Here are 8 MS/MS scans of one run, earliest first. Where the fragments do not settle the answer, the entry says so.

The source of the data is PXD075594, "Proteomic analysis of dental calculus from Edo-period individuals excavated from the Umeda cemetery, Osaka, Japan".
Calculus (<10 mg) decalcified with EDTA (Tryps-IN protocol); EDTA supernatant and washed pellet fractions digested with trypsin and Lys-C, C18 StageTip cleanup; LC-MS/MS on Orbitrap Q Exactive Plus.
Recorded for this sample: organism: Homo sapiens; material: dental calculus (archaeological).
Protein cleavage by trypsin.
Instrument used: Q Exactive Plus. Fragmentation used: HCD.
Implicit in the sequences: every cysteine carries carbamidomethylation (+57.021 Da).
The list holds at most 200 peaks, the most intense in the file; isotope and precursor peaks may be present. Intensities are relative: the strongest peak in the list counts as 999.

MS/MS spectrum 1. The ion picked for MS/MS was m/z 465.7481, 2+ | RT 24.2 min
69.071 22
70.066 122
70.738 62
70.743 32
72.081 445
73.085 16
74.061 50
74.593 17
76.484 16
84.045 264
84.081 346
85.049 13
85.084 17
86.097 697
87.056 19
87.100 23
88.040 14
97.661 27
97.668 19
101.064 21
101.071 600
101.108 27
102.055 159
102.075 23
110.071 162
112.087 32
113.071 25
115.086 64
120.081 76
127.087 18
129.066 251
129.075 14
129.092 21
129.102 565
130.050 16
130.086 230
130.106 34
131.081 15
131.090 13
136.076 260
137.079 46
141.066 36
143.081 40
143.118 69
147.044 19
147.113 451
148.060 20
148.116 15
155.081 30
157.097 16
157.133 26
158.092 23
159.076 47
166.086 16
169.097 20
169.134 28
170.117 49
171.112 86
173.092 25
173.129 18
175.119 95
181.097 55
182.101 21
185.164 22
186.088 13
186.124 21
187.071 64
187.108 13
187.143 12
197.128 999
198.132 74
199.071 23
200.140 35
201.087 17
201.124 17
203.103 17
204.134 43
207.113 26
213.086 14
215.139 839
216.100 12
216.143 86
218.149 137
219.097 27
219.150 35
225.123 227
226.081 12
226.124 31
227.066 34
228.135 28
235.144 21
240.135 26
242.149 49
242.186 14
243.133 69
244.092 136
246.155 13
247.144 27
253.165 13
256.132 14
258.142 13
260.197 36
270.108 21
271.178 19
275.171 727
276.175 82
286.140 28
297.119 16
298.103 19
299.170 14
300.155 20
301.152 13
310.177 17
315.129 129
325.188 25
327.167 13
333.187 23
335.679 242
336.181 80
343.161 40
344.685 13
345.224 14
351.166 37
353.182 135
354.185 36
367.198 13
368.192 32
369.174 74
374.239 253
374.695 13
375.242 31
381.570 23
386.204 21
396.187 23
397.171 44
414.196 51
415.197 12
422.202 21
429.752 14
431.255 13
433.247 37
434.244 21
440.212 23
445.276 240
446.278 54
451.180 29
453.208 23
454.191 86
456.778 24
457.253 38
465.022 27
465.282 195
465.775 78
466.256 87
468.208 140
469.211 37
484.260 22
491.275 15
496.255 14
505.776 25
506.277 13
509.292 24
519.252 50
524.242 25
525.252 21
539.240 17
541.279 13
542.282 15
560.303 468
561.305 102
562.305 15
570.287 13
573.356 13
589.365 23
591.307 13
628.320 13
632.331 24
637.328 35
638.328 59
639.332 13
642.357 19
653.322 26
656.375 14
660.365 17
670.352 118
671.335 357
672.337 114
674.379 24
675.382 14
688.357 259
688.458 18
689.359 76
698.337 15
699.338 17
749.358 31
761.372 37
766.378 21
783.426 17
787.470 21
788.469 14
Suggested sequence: EIQDAVGAK
Estimated probability: 99%
Mass error: -0.2 ppm
Matched intensity: 66%
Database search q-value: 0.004
Fragment annotation: a2 215.139, y3 275.171, immonium L/I 86.097, immonium Q 101.071, y1-18 129.102, y6 560.303, y1 147.113, immonium V 72.081, y7-17 671.335, immonium K-17 84.081, immonium E-18 84.045, y7 688.357, y4 374.239, int GA 129.066, y7-18(2+) 335.679, y5 445.276, y1-17 130.086, b2-18 225.123, a1 102.055, b4-18 468.208, y2 218.149, int QD 244.092, b3-18 353.182, int QDA 315.129, y7-18 670.352, y7-17 iso1 672.337, y6 iso1 561.305, int AV 171.112, a2 iso1 216.143, y3 iso1 276.175, y7-18(2+) iso1 336.181, y7 iso1 689.359, int AV-28 143.118, b2 243.133, int DA 187.071, y5 iso1 446.278, int QDAV 414.196, int IQ 242.149, int DA-28 159.076, int DAVG 343.161, b4-18 iso1 469.211, b3-18 iso1 354.185, y2-18 200.140, y1-18 iso1 130.106, b2-18 iso1 226.124, y4 iso1 375.242, int AVG 228.135, int DAV 286.140, immonium K 101.108, immonium Q iso1 102.075, immonium L/I iso1 87.100, b8-18 766.378, immonium K-17 iso1 85.084, b5-18 539.240, y2-17 201.124, immonium V iso1 73.085, int VG 157.097, y6 iso2 562.305, y1 iso1 148.116, int AVGA 299.170, immonium D 88.040, y1-17 iso1 131.090, y3-17 258.142, y7(2+) 344.685, immonium E-18 iso1 85.049, int QD-28 216.100, int QDAV iso1 415.197

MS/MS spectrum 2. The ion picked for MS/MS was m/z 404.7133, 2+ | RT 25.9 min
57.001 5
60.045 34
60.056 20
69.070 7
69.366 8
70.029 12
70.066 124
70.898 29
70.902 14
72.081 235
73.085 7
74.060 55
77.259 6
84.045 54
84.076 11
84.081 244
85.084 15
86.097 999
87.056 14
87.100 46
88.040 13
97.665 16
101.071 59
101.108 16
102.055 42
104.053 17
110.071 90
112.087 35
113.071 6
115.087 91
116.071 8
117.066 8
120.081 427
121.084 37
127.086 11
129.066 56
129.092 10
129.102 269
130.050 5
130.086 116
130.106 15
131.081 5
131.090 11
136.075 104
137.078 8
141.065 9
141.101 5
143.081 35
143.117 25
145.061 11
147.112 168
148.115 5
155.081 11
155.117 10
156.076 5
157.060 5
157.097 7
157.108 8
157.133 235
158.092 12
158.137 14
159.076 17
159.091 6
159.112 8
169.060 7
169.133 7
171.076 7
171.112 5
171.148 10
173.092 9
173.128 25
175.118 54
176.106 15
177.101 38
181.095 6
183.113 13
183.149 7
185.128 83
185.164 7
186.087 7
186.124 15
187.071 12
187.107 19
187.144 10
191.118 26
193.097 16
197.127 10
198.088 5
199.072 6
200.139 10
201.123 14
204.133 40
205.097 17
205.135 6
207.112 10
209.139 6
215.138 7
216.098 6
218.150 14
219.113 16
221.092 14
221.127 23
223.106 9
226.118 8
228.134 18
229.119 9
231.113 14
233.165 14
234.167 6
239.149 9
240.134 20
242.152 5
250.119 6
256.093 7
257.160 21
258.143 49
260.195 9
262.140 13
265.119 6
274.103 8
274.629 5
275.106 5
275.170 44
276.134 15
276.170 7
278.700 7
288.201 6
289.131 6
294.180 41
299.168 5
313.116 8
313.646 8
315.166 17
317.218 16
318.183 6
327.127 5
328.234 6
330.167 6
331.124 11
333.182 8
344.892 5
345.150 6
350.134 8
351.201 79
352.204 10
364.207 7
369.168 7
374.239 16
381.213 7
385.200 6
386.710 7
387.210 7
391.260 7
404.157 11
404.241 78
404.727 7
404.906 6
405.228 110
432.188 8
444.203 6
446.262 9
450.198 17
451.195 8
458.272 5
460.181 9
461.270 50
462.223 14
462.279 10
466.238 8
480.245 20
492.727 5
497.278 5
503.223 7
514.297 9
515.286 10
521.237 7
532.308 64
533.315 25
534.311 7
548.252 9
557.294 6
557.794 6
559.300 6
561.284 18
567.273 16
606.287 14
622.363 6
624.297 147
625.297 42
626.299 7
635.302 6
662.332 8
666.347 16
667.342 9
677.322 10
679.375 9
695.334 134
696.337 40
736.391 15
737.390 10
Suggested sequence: no peptide assigned

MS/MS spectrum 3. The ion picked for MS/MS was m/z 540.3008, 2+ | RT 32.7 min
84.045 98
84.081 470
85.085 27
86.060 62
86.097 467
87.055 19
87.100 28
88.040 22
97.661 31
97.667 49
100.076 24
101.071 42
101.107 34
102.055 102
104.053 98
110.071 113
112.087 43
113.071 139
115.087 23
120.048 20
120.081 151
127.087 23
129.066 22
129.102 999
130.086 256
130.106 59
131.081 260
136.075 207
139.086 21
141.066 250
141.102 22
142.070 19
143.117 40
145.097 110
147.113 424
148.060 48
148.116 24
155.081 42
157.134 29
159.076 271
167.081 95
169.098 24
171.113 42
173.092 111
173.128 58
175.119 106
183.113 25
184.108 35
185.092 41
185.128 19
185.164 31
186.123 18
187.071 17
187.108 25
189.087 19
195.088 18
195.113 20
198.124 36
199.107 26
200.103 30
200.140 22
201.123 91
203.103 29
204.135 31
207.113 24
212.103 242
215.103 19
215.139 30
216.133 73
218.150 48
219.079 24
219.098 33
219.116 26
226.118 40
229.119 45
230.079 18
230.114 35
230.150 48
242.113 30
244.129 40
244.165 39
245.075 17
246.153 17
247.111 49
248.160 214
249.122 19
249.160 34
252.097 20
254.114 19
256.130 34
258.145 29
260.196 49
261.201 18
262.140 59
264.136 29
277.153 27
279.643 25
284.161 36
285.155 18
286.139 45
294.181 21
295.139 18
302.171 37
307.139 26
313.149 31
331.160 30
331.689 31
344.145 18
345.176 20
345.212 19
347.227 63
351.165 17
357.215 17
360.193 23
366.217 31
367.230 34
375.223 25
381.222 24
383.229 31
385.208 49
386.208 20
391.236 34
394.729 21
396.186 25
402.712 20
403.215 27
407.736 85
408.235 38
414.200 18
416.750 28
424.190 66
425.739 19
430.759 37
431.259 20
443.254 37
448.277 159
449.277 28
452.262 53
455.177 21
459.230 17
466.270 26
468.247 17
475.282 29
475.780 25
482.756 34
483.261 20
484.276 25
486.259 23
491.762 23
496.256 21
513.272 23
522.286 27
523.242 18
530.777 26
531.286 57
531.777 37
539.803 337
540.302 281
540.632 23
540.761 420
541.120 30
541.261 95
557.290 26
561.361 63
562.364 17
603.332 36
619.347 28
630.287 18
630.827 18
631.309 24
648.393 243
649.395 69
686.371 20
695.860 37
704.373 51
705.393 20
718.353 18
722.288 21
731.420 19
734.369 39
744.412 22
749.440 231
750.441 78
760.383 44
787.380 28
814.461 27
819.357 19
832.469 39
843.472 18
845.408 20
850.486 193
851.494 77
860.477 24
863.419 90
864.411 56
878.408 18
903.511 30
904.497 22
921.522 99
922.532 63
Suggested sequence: SASVSSISLTK
Estimated probability: 85%
Close rivals: something unlisted, probability 15%
Mass error: +0.0 ppm
Matched intensity: 40%
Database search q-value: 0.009
Fragment annotation: y1-18 129.102, immonium K-17 84.081, immonium L/I 86.097, y1 147.113, p(2+) 540.302, b2 159.076, a2 131.081, y1-17 130.086, b2-18 141.066, y6 648.393, y2 248.160, y4 448.277, y9 921.522, y6 iso1 649.395, y5 561.361, y9 iso1 922.532, y1-18 iso1 130.106, y9-18(2+) 452.262, y2-18 230.150, int SLT 302.171, int SLT-18 284.161, immonium K 101.107, y9-18 903.511, int ASV 258.145, immonium L/I iso1 87.100, y4 iso1 449.277, immonium K-17 iso1 85.085, y1 iso1 148.116, y9-17 904.497, b4 345.176, b2-18 iso1 142.070, b5-18 414.200, y5 iso1 562.364

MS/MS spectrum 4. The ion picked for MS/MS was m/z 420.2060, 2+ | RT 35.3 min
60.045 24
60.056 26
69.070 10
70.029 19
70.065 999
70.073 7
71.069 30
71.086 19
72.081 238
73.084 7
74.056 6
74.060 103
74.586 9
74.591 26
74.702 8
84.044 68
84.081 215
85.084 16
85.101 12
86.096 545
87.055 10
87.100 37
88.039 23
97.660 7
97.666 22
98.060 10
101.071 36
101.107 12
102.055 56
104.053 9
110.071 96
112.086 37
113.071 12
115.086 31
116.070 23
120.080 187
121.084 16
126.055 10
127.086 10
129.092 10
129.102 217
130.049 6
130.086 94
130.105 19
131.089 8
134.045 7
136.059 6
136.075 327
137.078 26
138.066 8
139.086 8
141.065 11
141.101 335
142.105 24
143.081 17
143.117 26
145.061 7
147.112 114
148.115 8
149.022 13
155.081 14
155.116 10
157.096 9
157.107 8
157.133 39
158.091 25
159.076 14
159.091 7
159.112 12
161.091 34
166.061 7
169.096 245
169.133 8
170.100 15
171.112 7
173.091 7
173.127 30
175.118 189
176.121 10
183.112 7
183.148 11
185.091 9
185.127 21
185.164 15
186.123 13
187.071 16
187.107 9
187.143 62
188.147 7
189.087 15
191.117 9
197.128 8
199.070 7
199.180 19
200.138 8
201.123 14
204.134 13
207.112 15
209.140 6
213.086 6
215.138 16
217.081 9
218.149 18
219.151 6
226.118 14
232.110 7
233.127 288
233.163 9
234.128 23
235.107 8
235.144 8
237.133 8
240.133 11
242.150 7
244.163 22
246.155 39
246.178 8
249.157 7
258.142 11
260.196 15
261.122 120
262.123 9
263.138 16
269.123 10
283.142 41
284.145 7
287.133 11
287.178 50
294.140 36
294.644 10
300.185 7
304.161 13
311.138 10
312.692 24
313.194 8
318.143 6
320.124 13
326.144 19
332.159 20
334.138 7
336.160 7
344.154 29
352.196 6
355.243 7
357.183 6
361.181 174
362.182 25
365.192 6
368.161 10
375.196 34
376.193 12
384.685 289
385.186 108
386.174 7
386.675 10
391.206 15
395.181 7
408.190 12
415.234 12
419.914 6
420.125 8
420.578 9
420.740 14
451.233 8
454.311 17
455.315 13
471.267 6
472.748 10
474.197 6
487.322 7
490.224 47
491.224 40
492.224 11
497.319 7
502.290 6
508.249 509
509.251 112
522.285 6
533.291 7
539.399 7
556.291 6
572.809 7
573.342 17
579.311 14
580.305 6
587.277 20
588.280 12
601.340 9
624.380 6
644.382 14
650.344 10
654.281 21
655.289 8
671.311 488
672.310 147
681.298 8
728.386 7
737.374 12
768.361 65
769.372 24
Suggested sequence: APYFGER
Estimated probability: 95%
Mass error: +0.1 ppm
Matched intensity: 59%
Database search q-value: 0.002
Fragment annotation: immonium P 70.065, y4 508.249, y5 671.311, a2 141.101, immonium Y 136.075, y6(2+) 384.685, int PY-28 233.127, b2 169.096, y1 175.118, immonium F 120.080, y3 361.181, y5 iso1 672.310, int PY 261.122, y4 iso1 509.251, y6(2+) iso1 385.186, immonium E-18 84.044, y6 768.361, immonium E 102.055, int YF-28 283.142, immonium R-17 112.086, immonium P iso1 71.069, y3-17 344.154, immonium Y iso1 137.078, y1-17 158.091, y3 iso1 362.182, a2 iso1 142.105, int PY-28 iso1 234.128, y5-17 654.281, b3 332.159, immonium F iso1 121.084, int GE 187.071, b2 iso1 170.100, int GE-28 159.076, y2 304.161, int PYF 408.190, y2-17 287.133, int YFG 368.161, int YF 311.138, y1 iso1 176.121, int PY iso1 262.123, y1-18 157.107, y5-17 iso1 655.289, y5(2+) 336.160, int FGE 334.138, int YF-28 iso1 284.145

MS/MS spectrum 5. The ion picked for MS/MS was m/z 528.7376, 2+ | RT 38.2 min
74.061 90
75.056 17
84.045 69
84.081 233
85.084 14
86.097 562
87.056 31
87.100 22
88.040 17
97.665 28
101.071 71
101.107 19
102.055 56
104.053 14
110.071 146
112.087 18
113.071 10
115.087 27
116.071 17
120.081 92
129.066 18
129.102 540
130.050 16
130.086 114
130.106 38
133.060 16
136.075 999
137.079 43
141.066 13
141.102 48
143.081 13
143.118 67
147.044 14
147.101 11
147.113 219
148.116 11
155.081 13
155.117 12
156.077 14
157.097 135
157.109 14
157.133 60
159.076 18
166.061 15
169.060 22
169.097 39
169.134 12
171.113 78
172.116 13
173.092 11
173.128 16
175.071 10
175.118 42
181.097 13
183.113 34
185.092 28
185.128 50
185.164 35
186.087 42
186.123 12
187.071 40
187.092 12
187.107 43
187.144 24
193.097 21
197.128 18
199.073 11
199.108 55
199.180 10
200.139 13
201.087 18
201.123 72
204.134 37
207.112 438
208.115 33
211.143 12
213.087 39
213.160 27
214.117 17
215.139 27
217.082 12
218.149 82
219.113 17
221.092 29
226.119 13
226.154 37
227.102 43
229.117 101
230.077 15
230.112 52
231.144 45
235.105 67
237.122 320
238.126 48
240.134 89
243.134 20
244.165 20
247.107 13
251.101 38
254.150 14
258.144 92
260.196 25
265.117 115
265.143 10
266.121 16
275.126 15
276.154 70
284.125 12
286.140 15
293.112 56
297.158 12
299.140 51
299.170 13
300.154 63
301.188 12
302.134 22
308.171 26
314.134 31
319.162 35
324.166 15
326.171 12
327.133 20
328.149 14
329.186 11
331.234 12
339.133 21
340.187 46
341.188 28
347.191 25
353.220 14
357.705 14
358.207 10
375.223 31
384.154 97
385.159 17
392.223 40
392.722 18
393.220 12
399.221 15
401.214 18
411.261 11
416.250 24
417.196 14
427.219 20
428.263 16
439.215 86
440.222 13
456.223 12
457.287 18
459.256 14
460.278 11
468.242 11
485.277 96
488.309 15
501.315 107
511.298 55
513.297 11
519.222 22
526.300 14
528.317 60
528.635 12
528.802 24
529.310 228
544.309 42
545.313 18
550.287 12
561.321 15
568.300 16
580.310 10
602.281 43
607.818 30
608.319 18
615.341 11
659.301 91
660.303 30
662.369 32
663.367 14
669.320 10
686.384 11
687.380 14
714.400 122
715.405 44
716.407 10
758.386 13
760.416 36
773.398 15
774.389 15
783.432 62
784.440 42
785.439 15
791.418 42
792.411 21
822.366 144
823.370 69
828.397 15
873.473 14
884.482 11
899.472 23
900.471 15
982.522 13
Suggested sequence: AYYGYYEK
Estimated probability: 95%
Mass error: +0.6 ppm
Matched intensity: 37%
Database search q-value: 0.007
Fragment annotation: immonium Y 136.075, y1-18 129.102, a2 207.112, immonium K-17 84.081, y1 147.113, y6 822.366, y1-17 130.086, int YYG 384.154, y2-18 258.144, y5 659.301, y3 439.215, y2 276.154, immonium E-18 84.045, y6 iso1 823.370, b2 235.105, immonium E 102.055, immonium Y iso1 137.079, y4 602.281, y1-18 iso1 130.106, a2 iso1 208.115, y5 iso1 660.303, immonium K 101.107, int YYG iso1 385.159, immonium K-17 iso1 85.084, y3 iso1 440.222, y1 iso1 148.116

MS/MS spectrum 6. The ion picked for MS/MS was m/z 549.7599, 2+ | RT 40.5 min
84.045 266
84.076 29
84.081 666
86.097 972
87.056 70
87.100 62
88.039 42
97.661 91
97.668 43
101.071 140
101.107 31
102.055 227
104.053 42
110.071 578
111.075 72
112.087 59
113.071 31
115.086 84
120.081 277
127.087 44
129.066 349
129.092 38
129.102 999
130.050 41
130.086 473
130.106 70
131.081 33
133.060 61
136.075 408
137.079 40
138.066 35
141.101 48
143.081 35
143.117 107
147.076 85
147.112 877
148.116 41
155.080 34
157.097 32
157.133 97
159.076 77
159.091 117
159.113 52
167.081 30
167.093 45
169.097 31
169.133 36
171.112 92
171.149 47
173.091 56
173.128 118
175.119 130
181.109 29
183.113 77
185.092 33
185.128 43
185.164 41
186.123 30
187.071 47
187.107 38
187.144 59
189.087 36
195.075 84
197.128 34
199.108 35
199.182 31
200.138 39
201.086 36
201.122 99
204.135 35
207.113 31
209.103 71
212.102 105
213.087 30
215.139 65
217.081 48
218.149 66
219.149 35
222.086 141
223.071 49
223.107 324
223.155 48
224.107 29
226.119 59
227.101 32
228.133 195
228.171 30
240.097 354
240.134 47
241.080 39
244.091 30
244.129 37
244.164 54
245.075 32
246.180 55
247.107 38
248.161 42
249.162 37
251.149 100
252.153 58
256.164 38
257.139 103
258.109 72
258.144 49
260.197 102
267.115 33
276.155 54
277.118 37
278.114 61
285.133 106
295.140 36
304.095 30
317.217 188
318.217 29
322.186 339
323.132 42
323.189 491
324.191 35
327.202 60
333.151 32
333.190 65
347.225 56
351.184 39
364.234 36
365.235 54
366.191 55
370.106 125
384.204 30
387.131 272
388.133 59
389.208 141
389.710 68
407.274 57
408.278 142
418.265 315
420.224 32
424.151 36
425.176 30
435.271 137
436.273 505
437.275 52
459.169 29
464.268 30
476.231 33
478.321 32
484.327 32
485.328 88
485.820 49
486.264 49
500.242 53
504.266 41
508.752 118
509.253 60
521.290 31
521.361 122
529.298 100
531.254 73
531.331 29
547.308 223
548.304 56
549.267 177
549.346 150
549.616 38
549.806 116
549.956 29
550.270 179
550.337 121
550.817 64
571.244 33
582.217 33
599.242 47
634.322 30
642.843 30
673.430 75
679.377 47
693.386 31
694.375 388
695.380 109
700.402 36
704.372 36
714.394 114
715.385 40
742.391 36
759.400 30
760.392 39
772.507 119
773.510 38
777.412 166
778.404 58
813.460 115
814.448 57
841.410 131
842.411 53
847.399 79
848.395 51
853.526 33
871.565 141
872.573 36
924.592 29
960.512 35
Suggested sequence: EQM(+15.99)FETGIK
Estimated probability: 99%
Mass error: -1.0 ppm
Matched intensity: 39%
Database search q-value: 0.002
Fragment annotation: y1-18 129.102, immonium L/I 86.097, y1 147.112, immonium K-17 84.081, y1-17 130.086, y6 694.375, b2-18 240.097, y4 418.265, immonium F 120.081, b3-18 387.131, immonium E-18 84.045, a1 102.055, y5 547.308, y3 317.217, y7-64 777.412, immonium Q 101.071, y7 841.410, y6 iso1 695.380, y2 260.197, y5-18 529.298, y4-17(2+) 201.122, b2 258.109, y1-18 iso1 130.106, immonium L/I iso1 87.100, b3-18 iso1 388.133, y7 iso1 842.411, immonium M 104.053, y1 iso1 148.116, b2-17 241.080, int M(+15.99)FE 424.151, y8-18(2+) 476.231, immonium K 101.107, y3 iso1 318.217

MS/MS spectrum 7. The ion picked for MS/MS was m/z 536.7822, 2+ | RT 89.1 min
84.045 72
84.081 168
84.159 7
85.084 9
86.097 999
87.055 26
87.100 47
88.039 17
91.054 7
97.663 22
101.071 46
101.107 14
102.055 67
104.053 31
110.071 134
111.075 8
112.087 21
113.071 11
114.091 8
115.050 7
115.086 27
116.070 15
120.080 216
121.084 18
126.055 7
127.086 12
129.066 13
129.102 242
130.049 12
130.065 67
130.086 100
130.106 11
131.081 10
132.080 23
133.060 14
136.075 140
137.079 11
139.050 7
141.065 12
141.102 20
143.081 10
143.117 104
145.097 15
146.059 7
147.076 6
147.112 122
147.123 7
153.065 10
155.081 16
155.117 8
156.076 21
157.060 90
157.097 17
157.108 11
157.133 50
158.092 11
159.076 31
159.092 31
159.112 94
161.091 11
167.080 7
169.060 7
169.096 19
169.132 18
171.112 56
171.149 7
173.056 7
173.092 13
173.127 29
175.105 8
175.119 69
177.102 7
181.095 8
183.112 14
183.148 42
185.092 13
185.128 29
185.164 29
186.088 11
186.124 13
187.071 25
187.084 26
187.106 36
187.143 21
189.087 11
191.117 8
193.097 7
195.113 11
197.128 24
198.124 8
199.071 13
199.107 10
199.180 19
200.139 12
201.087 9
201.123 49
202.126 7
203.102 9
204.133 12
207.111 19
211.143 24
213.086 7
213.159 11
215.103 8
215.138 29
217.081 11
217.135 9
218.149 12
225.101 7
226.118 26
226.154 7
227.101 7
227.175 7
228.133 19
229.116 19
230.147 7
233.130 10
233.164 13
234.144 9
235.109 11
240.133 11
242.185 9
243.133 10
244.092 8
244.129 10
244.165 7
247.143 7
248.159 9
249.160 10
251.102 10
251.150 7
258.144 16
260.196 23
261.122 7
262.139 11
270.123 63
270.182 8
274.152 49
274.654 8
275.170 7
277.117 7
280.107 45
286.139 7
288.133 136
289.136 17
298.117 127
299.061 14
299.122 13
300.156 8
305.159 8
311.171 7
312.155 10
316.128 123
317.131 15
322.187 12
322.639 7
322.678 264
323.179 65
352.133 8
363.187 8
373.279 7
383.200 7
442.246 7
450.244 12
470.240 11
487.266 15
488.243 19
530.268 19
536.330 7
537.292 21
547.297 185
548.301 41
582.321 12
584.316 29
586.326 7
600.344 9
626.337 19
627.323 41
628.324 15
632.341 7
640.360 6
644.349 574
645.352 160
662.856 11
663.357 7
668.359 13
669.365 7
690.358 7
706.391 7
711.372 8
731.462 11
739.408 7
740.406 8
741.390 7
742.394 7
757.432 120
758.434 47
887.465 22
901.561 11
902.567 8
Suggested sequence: EWLPPQFR
Estimated probability: 95%
Mass error: -0.3 ppm
Matched intensity: 53%
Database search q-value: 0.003
Fragment annotation: immonium L/I 86.097, y5 644.349, y5(2+) 322.678, immonium F 120.080, y4 547.297, y5 iso1 645.352, a2 288.133, b2-18 298.117, b2 316.128, y6 757.432, immonium E-18 84.045, y1 175.119, a1 102.055, y5(2+) iso1 323.179, y4(2+) 274.152, immonium L/I iso1 87.100, y6 iso1 758.434, immonium Q 101.071, int LP-28 183.148, y5-17 627.323, y4 iso1 548.301, immonium W 159.092, int PQ 226.118, int LP 211.143, immonium R-17 112.087, y4-17 530.268, immonium F iso1 121.084, a2 iso1 289.136, b2 iso1 317.131, y5-17 iso1 628.324, b2-18 iso1 299.122, y3 450.244, y2 322.187, y1-17 158.092, int PP 195.113, int PPQF 470.240, y1-18 157.108, y2-17 305.159, y4(2+) iso1 274.654, int PQ-28 198.124, y6-17 740.406

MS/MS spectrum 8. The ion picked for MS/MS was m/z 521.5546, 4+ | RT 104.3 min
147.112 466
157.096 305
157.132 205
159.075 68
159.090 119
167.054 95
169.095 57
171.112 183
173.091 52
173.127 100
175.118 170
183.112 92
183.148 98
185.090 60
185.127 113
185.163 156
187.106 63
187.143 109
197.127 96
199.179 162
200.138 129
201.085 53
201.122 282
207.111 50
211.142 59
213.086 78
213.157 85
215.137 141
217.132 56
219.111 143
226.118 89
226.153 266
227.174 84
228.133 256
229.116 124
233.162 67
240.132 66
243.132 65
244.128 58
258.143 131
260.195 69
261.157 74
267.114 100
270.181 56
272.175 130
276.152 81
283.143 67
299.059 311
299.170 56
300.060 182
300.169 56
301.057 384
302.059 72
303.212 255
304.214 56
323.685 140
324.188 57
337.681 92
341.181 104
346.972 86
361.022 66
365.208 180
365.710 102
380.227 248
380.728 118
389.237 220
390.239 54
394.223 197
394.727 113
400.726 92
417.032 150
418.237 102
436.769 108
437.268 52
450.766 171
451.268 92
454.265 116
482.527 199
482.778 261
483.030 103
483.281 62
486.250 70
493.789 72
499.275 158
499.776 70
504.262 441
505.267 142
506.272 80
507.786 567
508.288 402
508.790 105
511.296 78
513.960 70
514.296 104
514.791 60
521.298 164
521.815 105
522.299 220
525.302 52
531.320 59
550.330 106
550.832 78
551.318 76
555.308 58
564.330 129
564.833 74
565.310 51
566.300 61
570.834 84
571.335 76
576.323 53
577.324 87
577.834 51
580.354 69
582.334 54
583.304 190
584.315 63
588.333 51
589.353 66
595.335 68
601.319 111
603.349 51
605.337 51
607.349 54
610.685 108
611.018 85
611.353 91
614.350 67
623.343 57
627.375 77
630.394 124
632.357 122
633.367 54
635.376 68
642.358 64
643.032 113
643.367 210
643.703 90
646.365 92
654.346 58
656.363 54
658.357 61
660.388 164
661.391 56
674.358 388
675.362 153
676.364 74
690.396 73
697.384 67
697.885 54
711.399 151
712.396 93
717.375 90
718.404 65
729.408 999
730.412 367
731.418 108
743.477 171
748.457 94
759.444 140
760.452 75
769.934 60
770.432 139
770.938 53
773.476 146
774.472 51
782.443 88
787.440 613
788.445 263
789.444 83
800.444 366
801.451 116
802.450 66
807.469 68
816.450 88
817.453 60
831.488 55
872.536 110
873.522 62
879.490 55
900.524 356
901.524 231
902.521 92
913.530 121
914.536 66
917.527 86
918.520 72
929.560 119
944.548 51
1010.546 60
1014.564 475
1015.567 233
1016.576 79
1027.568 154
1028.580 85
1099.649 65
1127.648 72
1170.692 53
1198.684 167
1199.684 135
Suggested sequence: GVPSRLGYLLNLAPKDLEK
Estimated probability: 99%
Mass error: +2.7 ppm
Matched intensity: 34%
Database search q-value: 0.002
Fragment annotation: y6 729.408, y1 147.112, y4 504.262, int PSRLGY 674.358, y6 iso1 730.412, y7 800.444, b2 157.096, a3 226.153, y17(4+) iso1 482.778, y3 389.237, y17(3+) iso1 643.367, y17(4+) 482.527, int PKDLE 583.304, y6(2+) 365.208, y9 1027.568, int PSRLGY iso1 675.362, y6-18 711.399, y4 iso1 505.267, y2-18 258.143, y5 632.357, y8 913.530, int PKDL 454.265, y7 iso1 801.451, y17(3+) 643.032, y16(3+) 610.685, y6 iso2 731.418, y9(2+) 514.296, b4 341.181, y17(4+) iso2 483.030, y6(2+) iso1 365.710, y7(2+) 400.726, b18(3+) 646.365, y16(3+) iso2 611.353, y17(3+) iso2 643.703, y7-18 782.443, b11-17(2+) 577.324, y16(3+) iso1 611.018, y9 iso1 1028.580, y10(2+) 570.834, y2 276.152, y4 iso2 506.272, int PSRLG 511.296, y11(2+) 627.375, y10(2+) iso1 571.335, int PSRLGY iso2 676.364, y4-18 486.250, y5-18 614.350, y8 iso1 914.536, y7 iso2 802.450, y17(4+) iso3 483.281, y9-17 1010.546, int NLA 299.170, int YLL 390.239, b17(3+) 603.349